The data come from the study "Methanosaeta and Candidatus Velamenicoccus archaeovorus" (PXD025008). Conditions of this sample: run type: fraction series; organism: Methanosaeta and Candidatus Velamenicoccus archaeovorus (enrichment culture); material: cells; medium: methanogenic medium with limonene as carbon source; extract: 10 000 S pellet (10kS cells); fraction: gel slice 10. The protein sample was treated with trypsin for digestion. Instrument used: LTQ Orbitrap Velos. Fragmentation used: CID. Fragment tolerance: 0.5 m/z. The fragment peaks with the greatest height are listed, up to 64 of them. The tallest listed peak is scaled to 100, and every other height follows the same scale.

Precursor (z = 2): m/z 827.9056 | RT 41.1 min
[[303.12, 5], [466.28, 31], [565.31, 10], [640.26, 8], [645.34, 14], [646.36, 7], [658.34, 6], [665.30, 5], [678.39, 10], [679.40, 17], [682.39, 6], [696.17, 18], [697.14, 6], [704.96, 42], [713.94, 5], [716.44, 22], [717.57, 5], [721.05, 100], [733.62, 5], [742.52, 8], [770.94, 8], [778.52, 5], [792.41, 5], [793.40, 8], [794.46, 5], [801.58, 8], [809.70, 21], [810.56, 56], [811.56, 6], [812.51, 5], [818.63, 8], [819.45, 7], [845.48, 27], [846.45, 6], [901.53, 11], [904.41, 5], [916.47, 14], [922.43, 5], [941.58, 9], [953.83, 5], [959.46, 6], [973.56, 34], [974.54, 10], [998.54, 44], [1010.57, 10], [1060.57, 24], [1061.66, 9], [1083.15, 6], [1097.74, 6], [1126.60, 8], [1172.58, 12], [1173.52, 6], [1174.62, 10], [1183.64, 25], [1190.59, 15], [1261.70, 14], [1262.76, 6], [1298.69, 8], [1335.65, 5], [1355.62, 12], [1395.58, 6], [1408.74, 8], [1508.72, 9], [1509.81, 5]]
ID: VFFSNSGAEANEAAIK, firm
Mods: none | Monoisotopic mass: 1653.7999 Da | Precursor error: -1.9 ppm | Residues whose order the peaks leave open: N11-A14
Interpreted peaks: [(645.34, "y_6"), (716.44, "y_7"), (845.48, "y_8"), (916.47, "y_9"), (973.56, "y_10"), (1060.57, "y_11"), (1174.62, "y_12"), (1261.70, "y_13"), (1408.74, "y_14"), (704.96, "y_14^2"), (778.52, "y_15^2"), (682.39, "b_6"), (810.56, "b_8"), (1010.57, "b_10"), (1395.58, "b_14"), (1508.72, "b_15"), (665.30, "b_6-NH3"), (792.41, "b_8-H2O"), (793.40, "b_8-NH3"), (922.43, "b_9-NH3"), (646.36, "y_6+i"), (717.57, "y_7+i"), (794.46, "b_8-NH3+i"), (811.56, "b_8+i"), (846.45, "y_8+i"), (974.54, "y_10+i"), (1061.66, "y_11+i"), (1262.76, "y_13+i"), (1509.81, "b_15+i")]